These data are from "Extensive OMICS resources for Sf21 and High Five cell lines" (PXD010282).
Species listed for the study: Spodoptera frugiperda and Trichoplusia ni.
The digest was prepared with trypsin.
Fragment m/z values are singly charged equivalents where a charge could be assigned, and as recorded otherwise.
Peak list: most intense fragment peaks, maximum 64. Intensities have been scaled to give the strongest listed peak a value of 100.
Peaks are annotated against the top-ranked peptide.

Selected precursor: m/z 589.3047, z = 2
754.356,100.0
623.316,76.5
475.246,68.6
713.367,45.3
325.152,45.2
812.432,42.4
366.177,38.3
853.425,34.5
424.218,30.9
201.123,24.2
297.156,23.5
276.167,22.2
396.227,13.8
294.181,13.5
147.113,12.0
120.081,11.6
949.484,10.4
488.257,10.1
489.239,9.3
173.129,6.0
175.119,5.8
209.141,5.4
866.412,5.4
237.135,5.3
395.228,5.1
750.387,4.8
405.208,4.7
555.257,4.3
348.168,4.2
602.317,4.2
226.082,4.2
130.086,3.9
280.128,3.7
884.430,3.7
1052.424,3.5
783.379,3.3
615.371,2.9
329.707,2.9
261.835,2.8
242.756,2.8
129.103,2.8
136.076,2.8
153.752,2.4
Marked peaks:
ion	m/z
y8(2+)	475.246
y6	713.367
y7	812.432
b3	366.177
a2	201.123
y2	294.181
y1	147.113
Imm-F	120.081
y8	949.484
int(HV-CO)	209.141
b8-H2O	866.412
int(HV)	237.135
y3	395.228
b3-H2O	348.168
y1-NH3	130.086
b8	884.430
b7	783.379
y1-H2O	129.103
Candidates:
- DIHVGNFTFK 0.99
Formula: C55H80N14O15; Theoretical neutral mass: 1176.5928 Da; Cleavages seen: 6 of 9; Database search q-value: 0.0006; Residues whose order the peaks leave open: D1-I2, G5-F7